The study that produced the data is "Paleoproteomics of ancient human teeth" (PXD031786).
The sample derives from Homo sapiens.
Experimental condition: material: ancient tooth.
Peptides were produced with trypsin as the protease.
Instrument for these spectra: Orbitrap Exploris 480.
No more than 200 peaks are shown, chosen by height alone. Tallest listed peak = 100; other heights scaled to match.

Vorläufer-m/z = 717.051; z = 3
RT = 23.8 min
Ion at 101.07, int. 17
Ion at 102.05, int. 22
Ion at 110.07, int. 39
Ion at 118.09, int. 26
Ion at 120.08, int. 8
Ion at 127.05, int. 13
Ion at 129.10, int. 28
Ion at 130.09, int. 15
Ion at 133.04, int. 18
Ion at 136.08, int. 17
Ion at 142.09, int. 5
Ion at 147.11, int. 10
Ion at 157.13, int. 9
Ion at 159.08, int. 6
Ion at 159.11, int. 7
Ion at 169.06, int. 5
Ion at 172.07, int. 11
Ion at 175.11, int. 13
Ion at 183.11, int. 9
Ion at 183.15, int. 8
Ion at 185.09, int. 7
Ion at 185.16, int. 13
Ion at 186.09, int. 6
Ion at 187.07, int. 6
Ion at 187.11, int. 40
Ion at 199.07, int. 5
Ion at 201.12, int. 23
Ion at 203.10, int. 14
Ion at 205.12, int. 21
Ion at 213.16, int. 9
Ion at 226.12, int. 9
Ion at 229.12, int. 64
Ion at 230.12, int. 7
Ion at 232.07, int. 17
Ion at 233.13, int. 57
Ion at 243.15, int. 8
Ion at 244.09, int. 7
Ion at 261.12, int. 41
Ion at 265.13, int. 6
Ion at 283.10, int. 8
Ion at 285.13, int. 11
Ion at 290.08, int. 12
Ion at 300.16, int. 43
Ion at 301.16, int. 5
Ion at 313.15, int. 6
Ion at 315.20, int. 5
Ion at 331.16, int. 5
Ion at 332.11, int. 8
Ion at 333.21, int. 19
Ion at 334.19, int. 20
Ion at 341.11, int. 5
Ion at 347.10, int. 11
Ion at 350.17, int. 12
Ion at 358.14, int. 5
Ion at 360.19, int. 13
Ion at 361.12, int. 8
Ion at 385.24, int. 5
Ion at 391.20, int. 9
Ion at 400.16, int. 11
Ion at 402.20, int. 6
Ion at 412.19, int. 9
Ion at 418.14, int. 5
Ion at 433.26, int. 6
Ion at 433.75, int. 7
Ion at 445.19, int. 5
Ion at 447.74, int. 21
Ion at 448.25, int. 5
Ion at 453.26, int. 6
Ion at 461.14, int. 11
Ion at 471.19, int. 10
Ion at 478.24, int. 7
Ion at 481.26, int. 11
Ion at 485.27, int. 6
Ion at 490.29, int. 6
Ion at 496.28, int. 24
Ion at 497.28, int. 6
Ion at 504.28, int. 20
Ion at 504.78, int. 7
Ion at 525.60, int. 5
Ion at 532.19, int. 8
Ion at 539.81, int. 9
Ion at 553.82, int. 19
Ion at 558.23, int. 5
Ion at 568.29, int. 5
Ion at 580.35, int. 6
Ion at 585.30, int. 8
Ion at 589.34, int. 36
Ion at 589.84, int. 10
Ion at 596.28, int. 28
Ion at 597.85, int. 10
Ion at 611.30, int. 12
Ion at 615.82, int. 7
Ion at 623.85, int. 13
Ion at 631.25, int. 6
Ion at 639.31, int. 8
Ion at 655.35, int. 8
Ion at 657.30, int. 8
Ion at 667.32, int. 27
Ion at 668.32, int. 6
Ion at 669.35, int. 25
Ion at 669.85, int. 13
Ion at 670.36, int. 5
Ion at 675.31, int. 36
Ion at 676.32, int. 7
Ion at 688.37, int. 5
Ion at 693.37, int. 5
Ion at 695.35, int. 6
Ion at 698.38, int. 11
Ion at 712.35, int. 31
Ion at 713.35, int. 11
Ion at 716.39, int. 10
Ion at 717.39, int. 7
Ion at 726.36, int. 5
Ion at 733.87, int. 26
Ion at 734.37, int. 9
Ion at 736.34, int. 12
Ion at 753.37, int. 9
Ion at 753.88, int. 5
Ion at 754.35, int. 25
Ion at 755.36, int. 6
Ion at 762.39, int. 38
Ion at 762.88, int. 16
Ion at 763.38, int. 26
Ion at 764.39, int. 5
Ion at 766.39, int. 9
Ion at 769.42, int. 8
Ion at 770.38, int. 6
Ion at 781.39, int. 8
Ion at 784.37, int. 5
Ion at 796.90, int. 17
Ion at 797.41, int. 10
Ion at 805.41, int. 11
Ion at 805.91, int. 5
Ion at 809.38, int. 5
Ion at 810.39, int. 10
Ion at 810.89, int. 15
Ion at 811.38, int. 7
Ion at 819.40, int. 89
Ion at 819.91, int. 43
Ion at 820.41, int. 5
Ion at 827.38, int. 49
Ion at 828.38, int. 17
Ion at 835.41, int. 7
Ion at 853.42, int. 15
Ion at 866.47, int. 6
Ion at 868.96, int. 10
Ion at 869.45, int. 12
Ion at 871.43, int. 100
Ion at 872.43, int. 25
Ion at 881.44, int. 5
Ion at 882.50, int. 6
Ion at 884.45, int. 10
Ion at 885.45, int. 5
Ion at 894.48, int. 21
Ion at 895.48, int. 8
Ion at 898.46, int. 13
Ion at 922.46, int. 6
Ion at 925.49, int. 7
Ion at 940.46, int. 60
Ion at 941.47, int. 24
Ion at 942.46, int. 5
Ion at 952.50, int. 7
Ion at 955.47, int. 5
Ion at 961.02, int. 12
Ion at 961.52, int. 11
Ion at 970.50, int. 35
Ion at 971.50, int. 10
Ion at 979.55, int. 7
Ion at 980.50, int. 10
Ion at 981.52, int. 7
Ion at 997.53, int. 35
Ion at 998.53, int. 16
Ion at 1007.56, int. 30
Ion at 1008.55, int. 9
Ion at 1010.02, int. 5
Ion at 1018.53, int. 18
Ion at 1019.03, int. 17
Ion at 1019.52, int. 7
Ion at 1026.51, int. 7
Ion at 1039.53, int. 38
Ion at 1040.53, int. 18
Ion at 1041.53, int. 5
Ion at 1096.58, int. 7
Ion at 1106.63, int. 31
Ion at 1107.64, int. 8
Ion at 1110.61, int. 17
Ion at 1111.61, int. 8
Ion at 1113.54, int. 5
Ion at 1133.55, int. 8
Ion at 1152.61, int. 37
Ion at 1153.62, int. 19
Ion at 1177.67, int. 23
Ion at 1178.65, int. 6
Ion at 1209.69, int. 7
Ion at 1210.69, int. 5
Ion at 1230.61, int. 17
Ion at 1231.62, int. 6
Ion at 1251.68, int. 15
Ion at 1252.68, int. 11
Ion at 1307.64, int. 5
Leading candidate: IDALNENKVLVLDTDYK(+58.01)K
Certainty: likely
Not ruled out: IDALNENKVLVLDTDYKK(+58.01) (long shot)
Precursor neutral mass: 2148.131 Da
Peak labels (best match): 102.05 Imm-E, 129.10 y1-H2O, 130.09 y1-NH3, 136.08 Imm-Y, 147.11 y1, 201.12 a2, 229.12 b2, 230.12 b2 iso1, 300.16 b3, 301.16 b3 iso1, 315.20 y2-H2O, 332.11 int. DTD, 333.21 y2, 358.14 int. NEN, 445.19 int. LDTD, 496.28 y3, 497.28 y3 iso1, 611.30 y4, 712.35 y5, 713.35 y5 iso1, 827.38 y6, 828.38 y6 iso1, 868.96 y14^2, 869.45 y14^2 iso1, 881.44 b8-NH3, 898.46 b8, 922.46 y7-H2O, 925.49 y15^2, 940.46 y7, 941.47 y7 iso1, 942.46 y7 iso2, 952.50 y16-NH3^2, 961.02 y16^2, 961.52 y16^2 iso1, 980.50 b9-NH3, 997.53 b9, 998.53 b9 iso1, 1010.02 y17-NH3^2, 1018.53 y17^2, 1019.03 y17^2 iso1, 1019.52 y17^2 iso2, 1039.53 y8, 1040.53 y8 iso1, 1041.53 y8 iso2, 1110.61 b10, 1111.61 b10 iso1, 1152.61 y9, 1153.62 y9 iso1, 1209.69 b11, 1210.69 b11 iso1, 1251.68 y10, 1252.68 y10 iso1